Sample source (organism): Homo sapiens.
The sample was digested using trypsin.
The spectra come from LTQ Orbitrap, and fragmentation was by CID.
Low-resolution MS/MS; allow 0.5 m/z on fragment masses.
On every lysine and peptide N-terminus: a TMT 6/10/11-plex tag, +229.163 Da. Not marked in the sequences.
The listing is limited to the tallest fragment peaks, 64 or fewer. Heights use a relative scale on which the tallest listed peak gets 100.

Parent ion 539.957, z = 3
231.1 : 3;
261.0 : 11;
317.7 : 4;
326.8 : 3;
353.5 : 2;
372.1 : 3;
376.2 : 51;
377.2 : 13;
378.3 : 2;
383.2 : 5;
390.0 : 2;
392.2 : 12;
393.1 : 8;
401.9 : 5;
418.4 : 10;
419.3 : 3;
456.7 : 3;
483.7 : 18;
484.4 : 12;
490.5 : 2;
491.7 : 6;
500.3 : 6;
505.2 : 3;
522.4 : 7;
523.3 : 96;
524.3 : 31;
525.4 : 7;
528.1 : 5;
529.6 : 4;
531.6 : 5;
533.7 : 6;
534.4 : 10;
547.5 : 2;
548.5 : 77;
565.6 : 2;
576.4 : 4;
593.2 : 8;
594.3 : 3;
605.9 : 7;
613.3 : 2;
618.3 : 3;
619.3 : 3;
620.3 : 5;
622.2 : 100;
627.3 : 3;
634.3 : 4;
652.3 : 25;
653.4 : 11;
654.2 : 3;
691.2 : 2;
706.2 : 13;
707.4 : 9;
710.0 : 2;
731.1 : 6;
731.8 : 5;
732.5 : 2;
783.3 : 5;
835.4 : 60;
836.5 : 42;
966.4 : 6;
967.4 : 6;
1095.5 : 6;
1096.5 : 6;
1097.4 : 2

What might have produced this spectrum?
  EAYLEMEFK (99%)

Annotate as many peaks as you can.
* 376.2 = y1
* 377.2 = y1 M+1
* 392.2 = y4(2+)
* 418.4 = b5(2+)
* 456.7 = y5(2+)
* 483.7 = b6(2+)
* 523.3 = y2
* 524.3 = y2 M+1
* 548.5 = b7(2+)
* 593.2 = b3
* 594.3 = b3 M+1
* 622.2 = b8(2+)
* 634.3 = y3-H2O
* 652.3 = y3
* 653.4 = y3 M+1
* 706.2 = b4
* 783.3 = y4
* 835.4 = b5
* 966.4 = b6
* 1095.5 = b7

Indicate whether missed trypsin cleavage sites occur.
No site was missed.

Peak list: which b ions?
b3, b4, b5, b6, b7 and b8.

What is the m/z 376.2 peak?
m/z 376.2 corresponds to y1, i.e. the last residue (K), charge 1+.

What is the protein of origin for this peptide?
Zinc finger protein 638 (ZNF638, Q14966), residues 714 to 722.